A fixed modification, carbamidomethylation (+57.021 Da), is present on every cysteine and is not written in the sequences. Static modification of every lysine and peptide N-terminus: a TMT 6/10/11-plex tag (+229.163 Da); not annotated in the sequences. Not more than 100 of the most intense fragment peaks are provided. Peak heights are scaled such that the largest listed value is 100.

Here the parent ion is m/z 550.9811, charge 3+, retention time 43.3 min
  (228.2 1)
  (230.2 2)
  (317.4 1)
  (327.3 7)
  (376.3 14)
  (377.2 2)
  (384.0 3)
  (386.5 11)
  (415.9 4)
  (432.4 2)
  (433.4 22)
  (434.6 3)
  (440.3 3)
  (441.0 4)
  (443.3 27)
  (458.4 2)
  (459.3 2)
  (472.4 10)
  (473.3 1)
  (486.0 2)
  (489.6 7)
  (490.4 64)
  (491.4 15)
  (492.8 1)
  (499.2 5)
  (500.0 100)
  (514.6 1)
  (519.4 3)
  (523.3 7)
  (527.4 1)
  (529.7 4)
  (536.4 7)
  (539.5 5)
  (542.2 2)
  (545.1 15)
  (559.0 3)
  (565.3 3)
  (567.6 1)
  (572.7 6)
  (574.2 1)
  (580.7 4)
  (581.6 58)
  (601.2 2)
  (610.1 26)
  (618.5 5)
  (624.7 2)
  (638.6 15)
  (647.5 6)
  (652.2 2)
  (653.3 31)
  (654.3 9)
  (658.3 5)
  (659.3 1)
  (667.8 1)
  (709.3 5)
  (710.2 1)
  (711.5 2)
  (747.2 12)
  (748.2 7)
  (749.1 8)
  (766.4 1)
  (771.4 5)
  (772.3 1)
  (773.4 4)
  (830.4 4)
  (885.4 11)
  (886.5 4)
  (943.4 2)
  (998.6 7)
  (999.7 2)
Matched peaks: 376.3 y1 +K | 433.4 y2 +G | 490.4 y3 +G | 653.3 y4 +Y | 441.0 y6(2+) +NL | 658.3 b4 | 771.4 b5 +I | 386.5 b5(2+) | 885.4 b6 +N | 443.3 b6(2+) | 998.6 b7 +L | 500.0 b7(2+) | 581.6 b8(2+) +Y | 610.1 b9(2+) +G | 638.6 b10(2+) +G | 472.4 y3-18 | 499.2 a3 | 545.1 precursor-18(3+) | 377.2 y1 13C | 473.3 y3-18 13C | 491.4 y3 13C | 654.3 y4 13C | 659.3 b4 13C | 772.3 b5 13C | 886.5 b6 13C | 999.7 b7 13C
Hits:
1) APEMINLYGGK (confidence 99%)
Calculated mass: 1649.9217 Da; Matched intensity: 75%; Cleavages seen: 7 of 10; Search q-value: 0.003; From protein: BMP-2-inducible protein kinase (BMP2K, Q9NSY1); Location: 231-241; Organism: Homo sapiens; Observed mass: 1649.921 Da; Stretches of unproven order: A1-M4

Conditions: Origin (species): Homo sapiens. Sample conditions: material: cells (streptavidin-enriched proximity-labeled proteins); genotype: doxycycline-inducible AT1R-APEX overexpression; extract: biotin-streptavidin enrichment; method: TMT multiplexed labeling, Orbitrap. The protease here was trypsin. Precursors were fragmented using CID. Fragment m/z values are accurate only to about 0.5.